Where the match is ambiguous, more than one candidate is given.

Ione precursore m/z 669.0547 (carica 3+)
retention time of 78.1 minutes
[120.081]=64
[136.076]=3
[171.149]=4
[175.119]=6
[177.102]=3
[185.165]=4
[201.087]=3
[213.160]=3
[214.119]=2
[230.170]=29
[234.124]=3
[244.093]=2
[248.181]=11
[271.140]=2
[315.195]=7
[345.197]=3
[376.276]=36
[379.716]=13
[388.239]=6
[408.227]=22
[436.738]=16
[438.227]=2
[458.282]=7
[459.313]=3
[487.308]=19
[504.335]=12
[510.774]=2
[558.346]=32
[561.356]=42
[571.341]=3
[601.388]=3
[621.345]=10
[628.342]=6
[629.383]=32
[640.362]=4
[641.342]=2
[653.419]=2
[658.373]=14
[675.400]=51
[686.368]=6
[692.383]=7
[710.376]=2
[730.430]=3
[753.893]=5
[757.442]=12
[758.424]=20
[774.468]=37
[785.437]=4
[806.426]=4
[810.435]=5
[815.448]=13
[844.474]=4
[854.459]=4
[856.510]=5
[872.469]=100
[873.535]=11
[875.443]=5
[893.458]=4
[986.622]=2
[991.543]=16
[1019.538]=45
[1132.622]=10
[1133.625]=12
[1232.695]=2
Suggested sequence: [+229.1629]-GTVAAEGGFLVVNGQK[+229.1629]
P(correct): 99%
Next best: none
Elemental formula: C84[13C]8H151N21[15N]2O26
Calculated monoisotopic mass: 2004.1410 Da
Mass error: +0.6 ppm
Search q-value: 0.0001
Measured neutral mass: 2004.142 Da
Fragment matches: b(8) (872.469), imm(F) (120.081), y(4) (675.400), b(9) (1019.538), y(3) (561.356), y(5) (774.468), y(1) (376.276), b(5) (629.383), b(4) (558.346), tag ion (230.170), b(6) (758.424), b(3) (487.308), a(9) (991.543), y(4)-NH3 (658.373), b(7) (815.448), y(5)-NH3 (757.442), y(2) (504.335), b(10) 13C (1133.625), y(6) (873.535), b(10) (1132.622), b(2) (388.239), y(6)-NH3 (856.510), b(8)-H2O (854.459), int. LV-CO (185.165), a(8) (844.474), a(3) (459.313), int. AE (201.087), int. LV (213.160), a(6) (730.430), a(5) (601.388), int. VNG (271.140), y(7) (986.622), int. EGG (244.093), int. VN (214.119)

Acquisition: Species sampled: Drosophila melanogaster. Sample details: run type: fraction series; strain: w1118; material: thorax (skeletal muscle), male; mixed conditions: age 1 week and 8 weeks; fraction: 6. Protein cleavage by trypsin. The instrument in this experiment was Orbitrap Fusion; ions were fragmented by HCD.